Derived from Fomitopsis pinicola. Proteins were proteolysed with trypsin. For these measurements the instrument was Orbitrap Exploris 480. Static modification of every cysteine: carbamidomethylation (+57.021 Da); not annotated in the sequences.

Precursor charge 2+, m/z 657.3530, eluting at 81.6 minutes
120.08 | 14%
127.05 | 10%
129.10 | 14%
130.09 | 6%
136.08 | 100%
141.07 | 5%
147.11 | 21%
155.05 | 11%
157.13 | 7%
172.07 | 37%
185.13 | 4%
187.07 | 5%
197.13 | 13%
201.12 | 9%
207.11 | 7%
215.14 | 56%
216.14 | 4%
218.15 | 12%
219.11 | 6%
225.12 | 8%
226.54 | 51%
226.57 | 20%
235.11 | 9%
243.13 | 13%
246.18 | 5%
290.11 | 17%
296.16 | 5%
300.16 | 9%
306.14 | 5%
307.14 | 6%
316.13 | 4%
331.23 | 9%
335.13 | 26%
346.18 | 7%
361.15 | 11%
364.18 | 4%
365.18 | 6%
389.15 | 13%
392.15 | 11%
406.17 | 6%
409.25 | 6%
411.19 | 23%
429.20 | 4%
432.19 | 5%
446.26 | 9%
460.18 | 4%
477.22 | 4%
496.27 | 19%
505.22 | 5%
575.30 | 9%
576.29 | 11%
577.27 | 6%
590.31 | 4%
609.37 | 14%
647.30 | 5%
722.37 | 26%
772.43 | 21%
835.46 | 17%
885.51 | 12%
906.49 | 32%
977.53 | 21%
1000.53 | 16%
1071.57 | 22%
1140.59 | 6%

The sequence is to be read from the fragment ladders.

The precursor appears at m/z 657.3530 with charge 2+; its neutral mass is 1312.691 Da.

y ions read from the C-terminal end; the starting point is water plus a proton (19.018):
y1 147.11: +128.09 = K
y2 246.18: +99.07 = V
y3 409.25: +163.07 = Y
y4 496.27: +87.02 = S
y5 609.37: +113.10 = L/I
y6 772.43: +163.06 = Y
y7 885.51: +113.08 = L/I
y8 1000.53: +115.02 = D
y9 1071.57: +71.04 = A
Taking the last y ion from MH+ leaves 242.13 = possibly E + L/I, or K + N

b series | from N-terminus | start H+ (1.007):
b2 243.13: +242.12 = possibly E + L/I, or K + N
b? 429.20: +186.07 = possibly W, or A + D, or E + G

What the steps support is [gap 242.12]ADLYLSYVK; they leave the rest open. I and L are not distinguished.

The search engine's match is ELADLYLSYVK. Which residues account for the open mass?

The gap of 242.12 is EL, calculated 242.127.
The whole peptide comes to 1312.691 Da, against 1312.691 measured.

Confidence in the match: confident, 99%
Assigned peaks: 129.10 y1-H2O, 130.09 y1-NH3, 136.08 immonium Y, 147.11 y1, 215.14 a2, 216.14 a2 iso1, 225.12 b2-H2O, 243.13 b2, 246.18 y2, 296.16 b3-H2O, 300.16 int LAD, 346.18 int YLS-H2O, 364.18 int YLS, 409.25 y3, 411.19 b4-H2O, 429.20 b4, 496.27 y4, 609.37 y5, 772.43 y6, 885.51 y7, 1000.53 y8, 1071.57 y9
Another precursor seems to contribute: GNYAALFEDLAK, charge 2, m/z 656.33; its peaks: 172.07 b2, 218.15 y2, 331.23 y3, 335.13 b3, 406.17 b4, 446.26 y4, 575.30 y5, 722.37 y6, 835.46 y7, 906.49 y8, 977.53 y9, 1140.59 y10